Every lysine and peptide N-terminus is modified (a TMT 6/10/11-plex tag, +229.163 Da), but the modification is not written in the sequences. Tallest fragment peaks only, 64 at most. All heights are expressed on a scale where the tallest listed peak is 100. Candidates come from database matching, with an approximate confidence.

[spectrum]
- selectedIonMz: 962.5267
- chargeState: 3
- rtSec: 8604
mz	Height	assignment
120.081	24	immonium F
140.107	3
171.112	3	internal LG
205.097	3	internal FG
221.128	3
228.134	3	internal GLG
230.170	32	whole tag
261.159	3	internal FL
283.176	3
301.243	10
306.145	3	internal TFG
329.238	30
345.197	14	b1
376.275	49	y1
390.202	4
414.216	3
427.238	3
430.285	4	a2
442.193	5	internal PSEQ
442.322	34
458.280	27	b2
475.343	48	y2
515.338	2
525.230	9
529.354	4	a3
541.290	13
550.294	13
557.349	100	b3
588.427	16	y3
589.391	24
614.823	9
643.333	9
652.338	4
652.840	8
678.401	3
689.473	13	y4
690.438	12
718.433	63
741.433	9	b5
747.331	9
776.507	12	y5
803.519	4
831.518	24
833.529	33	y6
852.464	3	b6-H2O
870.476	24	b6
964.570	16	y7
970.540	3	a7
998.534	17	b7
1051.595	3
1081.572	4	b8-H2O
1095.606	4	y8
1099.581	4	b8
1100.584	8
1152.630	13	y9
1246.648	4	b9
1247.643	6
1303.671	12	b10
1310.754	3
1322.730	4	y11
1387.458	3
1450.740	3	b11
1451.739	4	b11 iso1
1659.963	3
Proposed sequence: DIVPSEQTFGFLGLGMMGSTIVK
Chance of being right: 99%
Modifications: only the fixed ones
Molecular formula: C125[13C]8H215N27[15N]2O37S2
Calculated monoisotopic mass: 2884.5484 Da
Precursor error: +3.4 ppm
Backbone bonds with an ion: 20 of 22
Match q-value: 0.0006
Protein match: Cytokine-like nuclear factor N-PAC (Ndf, Q8T079)
Residues: 310-332
Residues whose order the peaks leave open: P4-S5, G13-L14

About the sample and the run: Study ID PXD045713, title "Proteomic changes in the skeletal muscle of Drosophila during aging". The sample was obtained from Drosophila melanogaster. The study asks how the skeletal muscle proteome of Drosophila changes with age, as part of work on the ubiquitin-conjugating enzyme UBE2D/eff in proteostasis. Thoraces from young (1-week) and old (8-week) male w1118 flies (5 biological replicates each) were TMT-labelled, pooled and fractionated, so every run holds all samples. The sample: run type: fraction series; strain: w1118; material: thorax (skeletal muscle), male; mixed conditions: age 1 week and 8 weeks; fraction: 9. The enzyme used for digestion was trypsin. Mass spectrometer: Orbitrap Fusion. Fragmentation method: HCD.